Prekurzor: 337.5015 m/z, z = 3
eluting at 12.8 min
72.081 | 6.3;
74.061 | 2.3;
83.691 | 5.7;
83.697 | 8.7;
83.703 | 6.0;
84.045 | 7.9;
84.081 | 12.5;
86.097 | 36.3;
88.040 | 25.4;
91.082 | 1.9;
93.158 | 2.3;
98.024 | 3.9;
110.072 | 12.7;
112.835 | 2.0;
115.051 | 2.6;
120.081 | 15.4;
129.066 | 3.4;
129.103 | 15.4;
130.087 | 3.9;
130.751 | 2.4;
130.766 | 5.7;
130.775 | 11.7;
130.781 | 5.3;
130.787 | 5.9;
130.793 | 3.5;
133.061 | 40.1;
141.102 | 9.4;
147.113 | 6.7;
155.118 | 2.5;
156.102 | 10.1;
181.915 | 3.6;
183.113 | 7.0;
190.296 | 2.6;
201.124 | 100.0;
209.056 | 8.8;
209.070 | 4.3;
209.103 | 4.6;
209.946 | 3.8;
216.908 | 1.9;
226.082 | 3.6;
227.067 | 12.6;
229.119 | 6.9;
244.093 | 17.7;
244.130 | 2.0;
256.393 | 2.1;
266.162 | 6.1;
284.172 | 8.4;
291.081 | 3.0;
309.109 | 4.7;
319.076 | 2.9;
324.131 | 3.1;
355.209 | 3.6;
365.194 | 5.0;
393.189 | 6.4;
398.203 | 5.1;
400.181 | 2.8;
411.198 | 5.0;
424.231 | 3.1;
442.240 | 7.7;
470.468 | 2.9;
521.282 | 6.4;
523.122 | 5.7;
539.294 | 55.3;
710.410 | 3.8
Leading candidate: DIDQPSAHK
ID confidence: secure, 99%
Close rivals: none
Elemental formula: C42H67N13O16; Monoisotopic mass: 1009.4829 Da; Mass error: -0.2 ppm; Intensity explained: 58%; Bonds covered: 6 of 8; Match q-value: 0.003; Protein's organism: Homo sapiens; Observed mass: 1009.483 Da; Residues the ladder does not order: D1-I2, D3-Q4
Peaks accounted for:
72.081 | 6.3 ?;
74.061 | 2.3 y1 2+;
83.691 | 5.7 ?;
83.697 | 8.7 ?;
83.703 | 6.0 ?;
84.045 | 7.9 imm Q-NH3;
84.081 | 12.5 imm K-NH3;
86.097 | 36.3 imm L/I;
88.040 | 25.4 a1;
91.082 | 1.9 ?;
93.158 | 2.3 ?;
98.024 | 3.9 ?;
110.072 | 12.7 imm H;
112.835 | 2.0 ?;
115.051 | 2.6 ?;
120.081 | 15.4 ?;
129.066 | 3.4 ?;
129.103 | 15.4 y1-H2O;
130.087 | 3.9 y1-NH3;
130.751 | 2.4 ?;
130.766 | 5.7 ?;
130.775 | 11.7 ?;
130.781 | 5.3 ?;
130.787 | 5.9 ?;
130.793 | 3.5 ?;
133.061 | 40.1 ?;
141.102 | 9.4 ?;
147.113 | 6.7 y1;
155.118 | 2.5 ?;
156.102 | 10.1 ?;
181.915 | 3.6 ?;
183.113 | 7.0 ?;
190.296 | 2.6 ?;
201.124 | 100.0 a2;
209.056 | 8.8 ?;
209.070 | 4.3 ?;
209.103 | 4.6 AH internal;
209.946 | 3.8 ?;
216.908 | 1.9 ?;
226.082 | 3.6 ?;
227.067 | 12.6 ?;
229.119 | 6.9 b2;
244.093 | 17.7 DQ internal;
244.130 | 2.0 ?;
256.393 | 2.1 ?;
266.162 | 6.1 y2-H2O;
284.172 | 8.4 y2;
291.081 | 3.0 ?;
309.109 | 4.7 ?;
319.076 | 2.9 ?;
324.131 | 3.1 ?;
355.209 | 3.6 y3;
365.194 | 5.0 ?;
393.189 | 6.4 PSAH internal;
398.203 | 5.1 ?;
400.181 | 2.8 ?;
411.198 | 5.0 ?;
424.231 | 3.1 y4-H2O;
442.240 | 7.7 y4;
470.468 | 2.9 ?;
521.282 | 6.4 y5-H2O;
523.122 | 5.7 ?;
539.294 | 55.3 y5;
710.410 | 3.8 ?

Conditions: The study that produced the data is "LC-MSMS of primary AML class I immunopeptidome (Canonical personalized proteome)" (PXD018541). Derived from Homo sapiens. Experimental condition: material: leukemic blasts; clinical group: acute myeloid leukemia; extract: MHC class I peptides. The experiment did not involve protease digestion of the sample. What were the spectra measured on? Q Exactive HF.